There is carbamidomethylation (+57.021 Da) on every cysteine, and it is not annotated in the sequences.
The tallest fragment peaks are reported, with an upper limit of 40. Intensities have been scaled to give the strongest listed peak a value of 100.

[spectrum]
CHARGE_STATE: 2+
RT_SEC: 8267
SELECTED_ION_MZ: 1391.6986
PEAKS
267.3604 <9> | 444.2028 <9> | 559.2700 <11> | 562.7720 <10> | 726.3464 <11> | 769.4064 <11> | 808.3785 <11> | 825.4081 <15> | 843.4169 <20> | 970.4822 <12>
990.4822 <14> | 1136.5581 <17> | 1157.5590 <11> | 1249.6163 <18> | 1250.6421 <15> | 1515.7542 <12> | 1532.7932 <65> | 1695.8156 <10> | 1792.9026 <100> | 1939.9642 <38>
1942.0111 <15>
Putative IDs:
- GQLTTDQVFPYPSVLNEEQTQFLK (prob. 0.60)
Observed mass: 2781.383 Da
Ion assignments: y15 (1792.90) | y13 (1532.79) | y16 (1939.96) | b8 (843.42) | y10 (1249.62) | y9 (1136.56) | b8-H2O (825.41) | b9 (990.48) | y16(2+) (970.48) | b14-H2O (1515.75) | b7-H2O (726.35)

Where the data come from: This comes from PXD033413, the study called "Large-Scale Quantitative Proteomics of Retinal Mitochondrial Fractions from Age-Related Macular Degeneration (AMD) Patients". The sample comes from Homo sapiens. The sample: material: retinal pigment epithelium, organelle-enriched fraction; clinical group: early AMD (Minnesota Grading System stage 2). Enzyme used for proteolysis: trypsin. The experiment used Orbitrap Fusion Lumos as its mass spectrometer.